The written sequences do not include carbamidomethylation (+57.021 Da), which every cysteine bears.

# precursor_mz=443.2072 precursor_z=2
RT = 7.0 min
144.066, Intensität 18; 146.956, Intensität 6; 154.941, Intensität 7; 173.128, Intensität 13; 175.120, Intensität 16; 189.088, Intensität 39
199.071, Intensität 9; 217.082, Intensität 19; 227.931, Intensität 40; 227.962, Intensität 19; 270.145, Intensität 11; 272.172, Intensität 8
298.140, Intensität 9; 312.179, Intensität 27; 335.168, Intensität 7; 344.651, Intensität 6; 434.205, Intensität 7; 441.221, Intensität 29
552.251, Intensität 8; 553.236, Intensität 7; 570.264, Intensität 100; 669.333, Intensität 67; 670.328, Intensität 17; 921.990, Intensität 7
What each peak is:
175.12: y1
312.18: y2
441.22: y3
570.26: y4
669.33: y5
335.17: y5^2+
217.08: b2
552.25: y4-18
553.24: y4-17
199.07: b2-18
298.14: b3-18
189.09: a2
434.21: parent-18^2+
Call: DTVEEHR
Confidence: 99%
Alternative assignments: n/a
Chemical formula: C35H56N12O15
Matched intensity: 69%
Cleavages seen: 5 of 6
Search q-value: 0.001
Measured neutral mass: 884.400 Da

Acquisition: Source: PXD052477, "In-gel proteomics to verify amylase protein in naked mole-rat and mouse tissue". The study's record names Mus musculus and Heterocephalus glaber. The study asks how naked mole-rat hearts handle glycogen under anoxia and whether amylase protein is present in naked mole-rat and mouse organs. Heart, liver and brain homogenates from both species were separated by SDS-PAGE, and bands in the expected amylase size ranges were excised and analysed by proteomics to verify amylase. Digestion enzyme: trypsin. The measurements used Orbitrap Exploris 480 as the mass spectrometer and HCD for fragmentation.